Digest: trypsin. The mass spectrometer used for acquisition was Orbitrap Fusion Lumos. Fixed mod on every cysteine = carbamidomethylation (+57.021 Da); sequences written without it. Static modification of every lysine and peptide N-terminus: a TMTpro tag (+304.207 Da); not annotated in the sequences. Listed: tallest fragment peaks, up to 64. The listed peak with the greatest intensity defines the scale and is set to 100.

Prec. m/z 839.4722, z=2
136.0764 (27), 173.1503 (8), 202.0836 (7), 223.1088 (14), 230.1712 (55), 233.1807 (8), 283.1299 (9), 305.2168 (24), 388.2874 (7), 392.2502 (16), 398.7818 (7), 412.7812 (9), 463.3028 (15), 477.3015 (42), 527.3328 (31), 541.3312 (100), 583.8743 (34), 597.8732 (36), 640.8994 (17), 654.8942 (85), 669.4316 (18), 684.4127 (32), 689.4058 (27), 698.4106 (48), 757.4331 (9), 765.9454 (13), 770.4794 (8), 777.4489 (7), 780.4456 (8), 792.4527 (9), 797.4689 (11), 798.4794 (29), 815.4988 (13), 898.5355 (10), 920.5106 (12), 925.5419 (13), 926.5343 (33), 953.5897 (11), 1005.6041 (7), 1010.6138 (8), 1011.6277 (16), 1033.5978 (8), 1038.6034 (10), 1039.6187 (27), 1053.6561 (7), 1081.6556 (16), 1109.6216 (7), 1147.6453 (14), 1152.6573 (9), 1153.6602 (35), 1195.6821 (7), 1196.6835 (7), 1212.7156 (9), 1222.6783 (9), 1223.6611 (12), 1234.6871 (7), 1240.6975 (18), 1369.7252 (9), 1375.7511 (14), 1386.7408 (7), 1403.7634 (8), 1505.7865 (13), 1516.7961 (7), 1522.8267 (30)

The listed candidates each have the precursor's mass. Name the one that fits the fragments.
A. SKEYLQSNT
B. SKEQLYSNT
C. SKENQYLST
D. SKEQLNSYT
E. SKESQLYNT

Selected: D, SKEQLNSYT.

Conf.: 99%
Peak assignments: 136.0764 (imm(Y)), 283.1299 (y2), 305.2168 (cleaved tag), 392.2502 (b1), 541.3312 (b4(2+)), 597.8732 (b5(2+)), 654.8942 (b6(2+)), 689.4058 (b7-H2O(2+)), 698.4106 (b7(2+)), 953.5897 (b3), 1053.6561 (a4), 1081.6556 (b4)